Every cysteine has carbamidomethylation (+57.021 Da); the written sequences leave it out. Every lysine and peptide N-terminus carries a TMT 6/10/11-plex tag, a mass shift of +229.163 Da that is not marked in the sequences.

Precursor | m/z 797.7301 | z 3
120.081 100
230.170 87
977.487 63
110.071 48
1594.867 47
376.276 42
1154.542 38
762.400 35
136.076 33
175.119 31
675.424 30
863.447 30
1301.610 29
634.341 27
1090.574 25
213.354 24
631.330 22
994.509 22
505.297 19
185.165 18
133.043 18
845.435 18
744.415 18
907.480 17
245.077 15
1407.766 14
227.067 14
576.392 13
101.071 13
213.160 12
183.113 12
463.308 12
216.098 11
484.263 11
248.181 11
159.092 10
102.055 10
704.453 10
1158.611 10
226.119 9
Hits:
- FQEQTNIFCSYIFTHAR: 99%
Elemental formula: C106[13C]4H160N27[15N]O30S | Calculated mass: 2390.1680 Da | Matched intensity: 70% | Bond coverage: 13 of 16 | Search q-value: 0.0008 | From protein: Guanylate-binding protein 6 (GBP6, Q6ZN66) | Taxon: Homo sapiens | Order not shown by the fragments: F1-Q2, T14-A16
Explained peaks: immonium Q (101.07); immonium E (102.06); immonium H (110.07); immonium F (120.08); immonium C(cam) (133.04); immonium Y (136.08); y(1) (175.12); TN internal (216.10); whole tag (230.17); y(4) (484.26); b(2) (505.30); y(5) (631.33); b(3) (634.34); y(6) (744.42); b(4) (762.40); b(5)-18 (845.44); b(5) (863.45); y(7) (907.48); b(6) (977.49); y(8) (994.51); b(7) (1090.57); y(9) (1154.54); y(10) (1301.61)

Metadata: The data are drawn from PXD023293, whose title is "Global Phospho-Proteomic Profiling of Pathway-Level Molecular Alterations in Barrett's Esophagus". Species: Homo sapiens. The sample: material: esophageal biopsy; multiplexed: Barrett's esophagus, paired adjacent normal and non-Barrett's control biopsies. Cleavage enzyme: trypsin. Measurements were performed with Q Exactive HF-X as the instrument. Fragment peaks have been charge-reduced to 1+ wherever their charge could be determined.